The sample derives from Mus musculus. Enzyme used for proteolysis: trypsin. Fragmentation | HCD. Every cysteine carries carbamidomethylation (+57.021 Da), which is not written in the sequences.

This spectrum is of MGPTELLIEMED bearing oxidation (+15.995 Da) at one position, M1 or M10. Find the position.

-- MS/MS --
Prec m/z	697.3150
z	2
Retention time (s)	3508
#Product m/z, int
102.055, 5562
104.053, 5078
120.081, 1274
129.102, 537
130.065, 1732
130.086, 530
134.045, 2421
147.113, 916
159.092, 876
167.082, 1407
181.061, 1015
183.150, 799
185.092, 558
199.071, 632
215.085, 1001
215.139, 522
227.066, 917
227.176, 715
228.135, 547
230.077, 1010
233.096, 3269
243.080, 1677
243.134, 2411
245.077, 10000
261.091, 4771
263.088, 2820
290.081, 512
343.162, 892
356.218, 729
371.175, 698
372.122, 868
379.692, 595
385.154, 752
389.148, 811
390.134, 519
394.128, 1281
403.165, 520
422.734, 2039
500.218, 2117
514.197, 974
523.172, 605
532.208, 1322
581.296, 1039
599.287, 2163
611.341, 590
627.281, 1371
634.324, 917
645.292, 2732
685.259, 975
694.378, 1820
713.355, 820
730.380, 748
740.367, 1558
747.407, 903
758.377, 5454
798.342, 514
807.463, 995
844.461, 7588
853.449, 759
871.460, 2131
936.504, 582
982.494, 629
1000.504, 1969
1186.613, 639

The site turns out to be M1: M[+15.9949]GPTELLIEMED. For b(6) at 645.292, b(7) at 758.377 and b(8) at 871.460, M1 gives a match and placement on M10 gives none.

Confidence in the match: 0.95
Not ruled out: MGP[+15.9949]TELLIEMED, probability 0.05
Annotated peaks for the leading candidate: imm E (102.06) | imm M (104.05) | y(1) (134.05) | EL-CO internal (215.14) | LL internal (227.18) | EM-CO internal (233.10) | EM-H2O internal (243.08) | EL internal (243.13) | y(2)-H2O (245.08) | EM internal (261.09) | y(2) (263.09) | ELL internal (356.22) | EME-H2O internal (372.12) | b(4)-H2O (385.15) | EME internal (390.13) | y(3) (394.13) | b(4) (403.17) | b(5)-H2O (514.20) | y(4) (523.17) | b(5) (532.21) | b(6)-CH4SO (581.30) | b(6)-H2O (627.28) | b(6) (645.29) | b(7)-CH4SO (694.38) | a(7) (730.38) | b(7)-H2O (740.37) | b(7) (758.38) | b(8)-CH4SO (807.46) | b(8)-H2O (853.45) | b(8) (871.46) | b(9)-CH4SO (936.50) | b(9)-H2O (982.49) | b(9) (1000.50)